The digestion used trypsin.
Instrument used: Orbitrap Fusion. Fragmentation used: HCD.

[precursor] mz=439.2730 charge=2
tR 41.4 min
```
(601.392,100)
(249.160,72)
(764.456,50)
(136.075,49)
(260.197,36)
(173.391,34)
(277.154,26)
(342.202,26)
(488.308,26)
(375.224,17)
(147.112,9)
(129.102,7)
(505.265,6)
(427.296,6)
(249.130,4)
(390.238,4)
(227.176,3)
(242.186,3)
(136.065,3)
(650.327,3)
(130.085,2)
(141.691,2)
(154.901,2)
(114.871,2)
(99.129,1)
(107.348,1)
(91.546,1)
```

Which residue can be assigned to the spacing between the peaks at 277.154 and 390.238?
The difference is 113.084, which corresponds to leucine or isoleucine (L/I), residue mass 113.084.

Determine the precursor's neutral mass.
876.531 Da, which is the difference m/z − 1.00728 multiplied by 2.

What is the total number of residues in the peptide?
A total of 7 residues.

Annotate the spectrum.
y1-H2O 129.102, y1-NH3 130.085, immonium Y 136.075, y1 147.112, int. LL 227.176, y2-H2O 242.186, a2 249.160, y2 260.197, b2 277.154, int. LLD 342.202, y3 375.224, b3 390.238, y4 488.308, int. YLLD 505.265, y5 601.392, y6 764.456

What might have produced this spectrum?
{"LYLLDLK": 0.99}

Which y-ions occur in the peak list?
y1, y2, y3, y4, y5 and y6.

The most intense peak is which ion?
mz=601.392; ion=y5; description=the last 5 residues (LLDLK), charge 1+

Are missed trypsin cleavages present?
No, none.